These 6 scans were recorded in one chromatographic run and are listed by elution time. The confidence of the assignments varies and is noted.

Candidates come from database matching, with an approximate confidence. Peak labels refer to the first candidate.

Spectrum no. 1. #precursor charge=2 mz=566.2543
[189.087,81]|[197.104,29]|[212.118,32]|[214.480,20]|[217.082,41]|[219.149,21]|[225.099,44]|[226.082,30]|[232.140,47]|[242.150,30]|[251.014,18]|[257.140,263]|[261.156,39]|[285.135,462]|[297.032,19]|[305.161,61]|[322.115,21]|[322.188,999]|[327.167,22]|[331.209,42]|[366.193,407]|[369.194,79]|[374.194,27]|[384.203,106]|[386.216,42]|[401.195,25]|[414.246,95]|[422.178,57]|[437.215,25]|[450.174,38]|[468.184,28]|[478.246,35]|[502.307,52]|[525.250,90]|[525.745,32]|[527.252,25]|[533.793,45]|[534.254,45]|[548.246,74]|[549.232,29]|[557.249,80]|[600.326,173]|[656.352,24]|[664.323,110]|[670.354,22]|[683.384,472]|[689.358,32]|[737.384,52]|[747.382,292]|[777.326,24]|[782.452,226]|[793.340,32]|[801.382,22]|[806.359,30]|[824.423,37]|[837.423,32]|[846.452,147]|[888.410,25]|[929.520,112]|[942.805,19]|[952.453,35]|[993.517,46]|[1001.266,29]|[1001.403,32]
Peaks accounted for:
m/z 600.326: y5-CH4SO+
m/z 664.323: y5+
m/z 414.246: y4-CH4SO+
m/z 557.249: precursor-H2O++
m/z 369.194: y6-CH4SO++
m/z 737.384: y6-CH4SO+
m/z 232.140: y2+
m/z 534.254: precursor-CH4SO++
m/z 331.209: y3+
m/z 450.174: b4-H2O+
m/z 478.246: y4+
m/z 226.082: b2-H2O+
m/z 468.184: b4+
m/z 401.195: y6++
m/z 888.410: y7+
m/z 801.382: y6+
Rank 1: ENSHWM[Oxidation]VGR (90%)
Mods: oxidation on M6; Precursor mass error: +1.2 ppm; Intensity explained: 16%; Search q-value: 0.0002; Neutral mass: 1130.494 Da; Stretches of unproven order: E1-N2, G8-R9

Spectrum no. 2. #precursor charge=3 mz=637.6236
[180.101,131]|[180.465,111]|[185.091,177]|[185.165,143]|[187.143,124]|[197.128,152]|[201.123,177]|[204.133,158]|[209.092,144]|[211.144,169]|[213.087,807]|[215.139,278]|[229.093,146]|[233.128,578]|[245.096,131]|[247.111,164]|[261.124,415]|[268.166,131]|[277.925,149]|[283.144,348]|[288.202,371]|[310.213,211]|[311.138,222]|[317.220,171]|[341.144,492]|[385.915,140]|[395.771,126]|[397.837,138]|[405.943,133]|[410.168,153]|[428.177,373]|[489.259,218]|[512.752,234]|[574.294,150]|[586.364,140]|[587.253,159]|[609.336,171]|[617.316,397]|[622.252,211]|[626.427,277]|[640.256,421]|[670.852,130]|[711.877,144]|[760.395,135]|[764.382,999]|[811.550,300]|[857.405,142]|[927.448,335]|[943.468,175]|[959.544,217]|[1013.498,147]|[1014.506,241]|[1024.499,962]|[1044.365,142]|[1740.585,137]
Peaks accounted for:
m/z 764.382: y5+
m/z 1024.499: y7+
m/z 341.144: int(PDQ)
m/z 640.256: int(PDQSPD)
m/z 617.316: y4+
m/z 428.177: int(PDQS)
m/z 927.448: y6+
m/z 512.752: y7++
m/z 489.259: y3+
m/z 247.111: b2+
m/z 587.253: b5+
Rank 1: VM[Oxidation]PDQSPDPYFQQWR as its M+1 isotope (99%)
Mods: oxidation on M2; Intensity explained: 35%; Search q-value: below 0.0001; Neutral mass: 1909.849 Da (M+1 peak); Stretches of unproven order: V1-M2, P3-Q5, S6-D8, Q13-R15

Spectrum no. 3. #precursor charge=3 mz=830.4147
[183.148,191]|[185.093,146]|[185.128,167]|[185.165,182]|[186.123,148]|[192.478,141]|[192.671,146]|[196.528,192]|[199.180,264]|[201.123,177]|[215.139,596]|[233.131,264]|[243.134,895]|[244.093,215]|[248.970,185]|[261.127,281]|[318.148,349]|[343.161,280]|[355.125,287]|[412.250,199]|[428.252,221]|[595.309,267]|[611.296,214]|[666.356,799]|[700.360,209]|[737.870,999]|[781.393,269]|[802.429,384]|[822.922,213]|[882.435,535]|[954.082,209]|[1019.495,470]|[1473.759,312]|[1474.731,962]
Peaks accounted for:
m/z 737.870: y14++
m/z 1474.731: y14+
m/z 243.134: b2+
m/z 666.356: y6+
m/z 215.139: a2+
m/z 882.435: y8+
m/z 1019.495: y9+
m/z 318.148: int(M[Oxidation]IG)
m/z 261.127: int(M[Oxidation]I)
m/z 343.161: int(AGDV)
m/z 781.393: y7+
m/z 595.309: y11++
m/z 233.131: int(M[Oxidation]I-CO)
m/z 244.093: int(AGD)
m/z 822.922: y16++
m/z 201.123: int(SL)
m/z 185.128: int(LA)
m/z 185.093: int(PS)
Rank 1: IEAGDVM[Oxidation]IGLPSTGLHTN[Deamidated]GYSLAR (90%)
Mods: oxidation on M7 and deamidation on N18; Precursor mass error: -1.8 ppm; Intensity explained: 69%; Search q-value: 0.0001; Neutral mass: 2488.222 Da; Stretches of unproven order: I1-E2, A3-I8, G9-L10, P11-T13, G14-L15, G19-R24

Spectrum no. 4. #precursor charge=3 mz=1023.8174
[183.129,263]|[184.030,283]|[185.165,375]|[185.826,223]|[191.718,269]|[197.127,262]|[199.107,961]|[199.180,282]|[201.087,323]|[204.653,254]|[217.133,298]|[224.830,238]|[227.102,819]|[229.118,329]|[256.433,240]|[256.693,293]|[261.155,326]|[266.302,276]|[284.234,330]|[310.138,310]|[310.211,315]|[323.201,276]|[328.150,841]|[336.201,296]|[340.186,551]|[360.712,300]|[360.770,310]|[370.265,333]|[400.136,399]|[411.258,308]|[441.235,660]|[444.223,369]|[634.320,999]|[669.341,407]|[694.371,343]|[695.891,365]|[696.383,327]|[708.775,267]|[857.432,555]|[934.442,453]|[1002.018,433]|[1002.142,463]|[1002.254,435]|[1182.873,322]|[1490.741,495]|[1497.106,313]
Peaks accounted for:
m/z 634.320: y5+
m/z 199.107: b2+
m/z 328.150: b3+
m/z 441.235: b4+
m/z 340.186: int(PEL)
m/z 1490.741: y12+
m/z 934.442: y7+
m/z 669.341: b6+
m/z 444.223: int(PFAQ)
m/z 694.371: int(PFAQLH)
m/z 261.155: y2+
m/z 310.138: b3-H2O+
Rank 1: TPELIDVWFDSGSMPFAQLHYPFENK as its M+1 isotope (90%)
Mods: none; Intensity explained: 37%; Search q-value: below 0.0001; Neutral mass: 3068.430 Da (M+1 peak); Stretches of unproven order: T1-P2, I5-D6, V7-M14, P15-L19, H20-Y21, P22-E24, N25-K26

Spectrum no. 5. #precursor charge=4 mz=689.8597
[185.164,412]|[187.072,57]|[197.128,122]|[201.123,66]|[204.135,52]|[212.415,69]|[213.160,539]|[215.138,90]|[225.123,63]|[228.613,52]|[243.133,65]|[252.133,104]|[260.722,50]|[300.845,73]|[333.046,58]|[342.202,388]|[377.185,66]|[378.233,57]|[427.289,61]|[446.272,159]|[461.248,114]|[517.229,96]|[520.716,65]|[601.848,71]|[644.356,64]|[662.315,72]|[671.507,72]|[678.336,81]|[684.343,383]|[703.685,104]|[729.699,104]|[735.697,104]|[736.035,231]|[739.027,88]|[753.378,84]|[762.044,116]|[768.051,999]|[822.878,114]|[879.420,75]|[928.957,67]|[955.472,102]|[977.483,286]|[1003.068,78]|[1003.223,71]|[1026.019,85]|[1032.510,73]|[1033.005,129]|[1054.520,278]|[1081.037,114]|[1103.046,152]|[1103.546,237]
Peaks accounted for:
m/z 213.160: b2+
m/z 185.164: a2+
m/z 342.202: b3+
m/z 977.483: y18++
m/z 1054.520: y20++
m/z 1103.546: y21++ isotope
m/z 1103.046: y21++
m/z 822.878: y15++
m/z 461.248: y4+
m/z 252.133: int(PPG)
m/z 879.420: y16++
m/z 928.957: y17++
Rank 1: IVEIPPGPPVLSTIVAEIYGPDQASR plus a calcium ion in place of two protons (+37.947 Da), site not determined (40%); another sequence or form (60%)
Neutral mass: 2755.410 Da

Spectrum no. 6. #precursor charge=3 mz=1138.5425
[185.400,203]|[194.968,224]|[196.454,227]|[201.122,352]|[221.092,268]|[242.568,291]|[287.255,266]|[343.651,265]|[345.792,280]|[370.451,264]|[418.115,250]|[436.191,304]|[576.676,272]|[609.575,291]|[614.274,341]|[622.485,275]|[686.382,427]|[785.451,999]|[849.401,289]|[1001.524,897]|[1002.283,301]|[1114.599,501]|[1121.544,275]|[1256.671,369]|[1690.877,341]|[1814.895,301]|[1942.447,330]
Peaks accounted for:
m/z 785.451: y7+
m/z 1001.524: y9+
m/z 1114.599: y10+
m/z 686.382: y6+
m/z 1256.671: y12+
m/z 201.122: b2+
Rank 1: TVFDMFIEESEPFTPEWAAAITDVPAETIR as its M+1 isotope (60%); another sequence or form (40%)
Neutral mass: 3412.606 Da (M+1 peak)

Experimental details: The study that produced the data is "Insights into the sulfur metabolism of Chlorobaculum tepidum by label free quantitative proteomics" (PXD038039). Sample origin: Chlorobaculum tepidum TLS. Conditions of this sample: material: whole cell lysate; time: 20 hours post incubation. enzyme=trypsin. Peptide fragmentation: HCD.